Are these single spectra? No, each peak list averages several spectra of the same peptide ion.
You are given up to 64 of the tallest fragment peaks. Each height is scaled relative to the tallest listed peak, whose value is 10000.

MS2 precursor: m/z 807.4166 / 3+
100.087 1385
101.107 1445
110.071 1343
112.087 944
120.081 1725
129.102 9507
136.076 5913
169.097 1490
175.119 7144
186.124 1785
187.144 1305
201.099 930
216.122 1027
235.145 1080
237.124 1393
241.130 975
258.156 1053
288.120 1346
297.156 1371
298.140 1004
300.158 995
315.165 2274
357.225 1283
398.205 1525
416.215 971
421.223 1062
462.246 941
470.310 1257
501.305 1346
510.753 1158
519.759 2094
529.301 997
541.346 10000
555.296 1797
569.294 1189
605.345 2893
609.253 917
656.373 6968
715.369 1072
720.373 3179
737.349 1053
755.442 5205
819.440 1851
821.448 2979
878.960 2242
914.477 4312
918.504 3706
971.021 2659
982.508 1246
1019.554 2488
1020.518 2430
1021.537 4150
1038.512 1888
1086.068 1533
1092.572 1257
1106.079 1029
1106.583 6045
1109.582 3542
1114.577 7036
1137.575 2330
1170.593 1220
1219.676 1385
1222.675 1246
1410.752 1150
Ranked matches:
  KGETLADTISVISTYVDAIVM[Oxidation]R and a sodium ion in place of a proton (+21.982 Da), position not fixed by the fragments (confidence 0.99)
Protein: Aspartate carbamoyltransferase catalytic subunit (pyrB, P0A786) | Location: 85-106
Matched peaks:
175.119	y1
421.223	y3
605.345	y5
720.373	y6
819.440	y7
982.508	y8
1170.593	y10
186.124	b2
315.165	b3
416.215	b4
529.301	b5
737.349	b7
1038.512	b10
519.759	b10 2+
1137.575	b11
569.294	b11 2+
258.156	y2-CH4SO
357.225	y3-CH4SO
470.310	y4-CH4SO
541.346	y5-CH4SO
656.373	y6-CH4SO
755.442	y7-CH4SO
918.504	y8-CH4SO
1019.554	y9-CH4SO
1106.583	y10-CH4SO
1219.676	y11-CH4SO
169.097	b2-NH3
297.156	b3-H2O
298.140	b3-NH3
398.205	b4-H2O
510.753	b10-H2O 2+
1114.577	b21-H2O 2+
101.107	a1
501.305	a5
1109.582	a11
288.120	int GET
300.158	int DAI
112.087	R-NH3 immonium
136.076	Y immonium

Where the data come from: The sample comes from Escherichia coli. Precursors were fragmented using HCD.